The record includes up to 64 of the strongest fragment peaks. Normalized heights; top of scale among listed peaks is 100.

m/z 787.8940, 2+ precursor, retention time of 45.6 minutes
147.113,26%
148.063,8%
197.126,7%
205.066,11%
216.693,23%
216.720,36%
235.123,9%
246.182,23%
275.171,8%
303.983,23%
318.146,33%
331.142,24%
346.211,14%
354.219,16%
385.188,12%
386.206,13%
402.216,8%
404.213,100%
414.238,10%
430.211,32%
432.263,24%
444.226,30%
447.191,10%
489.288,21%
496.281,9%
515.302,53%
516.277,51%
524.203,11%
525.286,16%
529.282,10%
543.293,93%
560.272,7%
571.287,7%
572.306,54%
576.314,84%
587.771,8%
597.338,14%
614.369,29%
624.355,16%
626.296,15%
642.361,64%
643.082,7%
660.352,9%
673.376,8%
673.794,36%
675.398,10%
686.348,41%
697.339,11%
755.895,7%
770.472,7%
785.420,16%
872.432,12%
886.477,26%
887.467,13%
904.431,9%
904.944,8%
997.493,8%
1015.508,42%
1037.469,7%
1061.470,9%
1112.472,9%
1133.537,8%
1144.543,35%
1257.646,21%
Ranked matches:
1. LGM[Oxidation]LEETVNPEAQK	confident, 99%
Mods: oxidation on M3; Molecular formula: C66H111N17O25S; Theoretical neutral mass: 1573.7658 Da; Backbone bonds with an ion: 10 of 13; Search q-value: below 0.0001; Taxon: Bos taurus; Order not shown by the fragments: L1-M3, P10-E11
Identified fragments: 147.113: y1, 275.171: y2, 318.146: b3, 346.211: y3, 447.191: GM[Oxidation]LE internal, 496.281: b5-64, 560.272: b5, 572.306: y5, 686.348: y6, 755.895: p-64^2, 785.420: y7, 886.477: y8, 997.493: y9-18, 1015.508: y9, 1144.543: y10, 1257.646: y11

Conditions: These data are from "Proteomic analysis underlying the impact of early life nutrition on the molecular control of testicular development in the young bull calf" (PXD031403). Material from Bos taurus was analysed. Sample conditions: material: testes parenchyma. Proteins were subjected to digestion with trypsin. Acquisition: HCD on Q Exactive.